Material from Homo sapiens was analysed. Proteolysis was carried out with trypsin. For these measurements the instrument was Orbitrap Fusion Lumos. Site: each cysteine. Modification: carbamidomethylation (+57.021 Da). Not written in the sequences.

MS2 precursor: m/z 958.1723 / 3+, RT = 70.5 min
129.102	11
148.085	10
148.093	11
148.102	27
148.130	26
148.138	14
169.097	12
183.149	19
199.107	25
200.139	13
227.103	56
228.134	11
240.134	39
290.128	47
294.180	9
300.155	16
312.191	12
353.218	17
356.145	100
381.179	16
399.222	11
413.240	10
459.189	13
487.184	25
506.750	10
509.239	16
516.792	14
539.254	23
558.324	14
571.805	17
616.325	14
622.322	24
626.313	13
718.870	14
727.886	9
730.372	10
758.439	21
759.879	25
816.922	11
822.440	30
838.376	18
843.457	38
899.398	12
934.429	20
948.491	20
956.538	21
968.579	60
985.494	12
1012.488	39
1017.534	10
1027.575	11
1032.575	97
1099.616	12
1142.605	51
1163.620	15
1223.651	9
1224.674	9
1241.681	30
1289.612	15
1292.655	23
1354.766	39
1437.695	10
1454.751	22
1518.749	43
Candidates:
* AKTDSINILADVLPEEMPITVLQSM[Oxidation]K (high, 99%)
Calculated mass: 2871.4973 Da | Mass error: -0.8 ppm | Explained intensity: 68% | Bonds covered: 16 of 25 | Source protein: Striatin-interacting protein 2 (STRIP2, Q9ULQ0) | Location: 533-558 | Taxon: Homo sapiens | Measured neutral mass: 2871.495 Da | Order not fixed by the main ion series: A1-K2, T3-I6, P14-E15, P18-I19, T20-V21, S24-K26
Annotation: 356.15 = internal PEE; 1032.58 = y9; 968.58 = y9-CH4SO; 227.10 = internal PE; 1142.61 = b11; 1518.75 = y13; 1354.77 = b13; 843.46 = b8; 822.44 = y7; 1241.68 = b12; 487.18 = internal PEEM; 199.11 = internal PE-CO; 759.88 = y13++; 622.32 = y5; 1292.66 = y11; 1454.75 = y13-CH4SO; 758.44 = y7-CH4SO; 956.54 = b9; 571.81 = b11++; 509.24 = y4; 381.18 = y3; 300.16 = b6-NH3++; 1163.62 = y10; 616.33 = b6; 558.32 = y5-CH4SO; 516.79 = y9++; 200.14 = b2; 312.19 = internal PIT; 1099.62 = y10-CH4SO; 399.22 = internal LADV; 228.13 = internal IN; 129.10 = y1-H2O; 1027.58 = b10; 1017.53 = b19-NH3++; 730.37 = b7; 413.24 = internal ILAD; 294.18 = internal PIT-H2O; 1223.65 = b12-H2O